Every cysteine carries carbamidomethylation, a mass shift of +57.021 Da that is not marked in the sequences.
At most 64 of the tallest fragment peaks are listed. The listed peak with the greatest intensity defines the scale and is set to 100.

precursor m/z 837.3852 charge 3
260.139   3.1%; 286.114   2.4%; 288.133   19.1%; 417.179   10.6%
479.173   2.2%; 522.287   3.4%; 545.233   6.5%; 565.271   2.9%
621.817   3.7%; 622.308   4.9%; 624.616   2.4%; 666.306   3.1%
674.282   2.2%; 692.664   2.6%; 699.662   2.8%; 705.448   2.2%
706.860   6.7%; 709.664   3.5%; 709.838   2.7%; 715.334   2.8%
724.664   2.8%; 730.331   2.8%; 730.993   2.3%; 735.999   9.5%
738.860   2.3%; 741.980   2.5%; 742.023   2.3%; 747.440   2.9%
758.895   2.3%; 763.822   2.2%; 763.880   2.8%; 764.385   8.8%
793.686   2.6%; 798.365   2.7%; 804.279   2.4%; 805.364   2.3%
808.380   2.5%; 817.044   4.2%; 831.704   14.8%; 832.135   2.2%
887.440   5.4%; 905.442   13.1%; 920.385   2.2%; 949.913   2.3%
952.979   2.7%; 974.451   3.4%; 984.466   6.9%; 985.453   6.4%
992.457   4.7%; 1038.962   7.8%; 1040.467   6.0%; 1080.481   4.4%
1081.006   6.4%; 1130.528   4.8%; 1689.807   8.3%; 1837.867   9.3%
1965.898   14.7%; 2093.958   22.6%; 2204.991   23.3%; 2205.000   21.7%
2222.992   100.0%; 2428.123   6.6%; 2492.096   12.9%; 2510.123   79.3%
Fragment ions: [(522.287, "y4"), (808.380, "y7"), (905.442, "y8"), (992.457, "y9"), (565.271, "y10++"), (621.817, "y11++"), (706.860, "y13++"), (763.880, "y14++"), (1689.807, "y15"), (1965.898, "y17"), (2093.958, "y18"), (2222.992, "y19"), (288.133, "b2"), (417.179, "b3"), (545.233, "b4"), (674.282, "b5"), (887.440, "y8-H2O"), (974.451, "y9-H2O"), (1038.962, "y18-NH3++"), (2204.991, "y19-H2O"), (804.279, "b6-NH3"), (260.139, "a2"), (831.704, "prec-NH3+++"), (2510.123, "prec")]
Best hit: TWEQEM(ox)YNGLIHSPGNDFIDK
Estimated confidence: 0.99
Lower-ranked matches: n/a
PTMs: oxidation on M6; Chemical formula: C111H160N28O37S; Mass error: +4.7 ppm; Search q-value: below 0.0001; Source protein: ferroxidase (CP, A0A674AWQ0); Observed mass: 2509.134 Da; Order not shown by the fragments: T1-W2, G9-L10, G15-D17, F18-K21

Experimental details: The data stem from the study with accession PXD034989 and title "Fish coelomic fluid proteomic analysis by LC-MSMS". Cleaved with trypsin. Spectra from timsTOF Pro.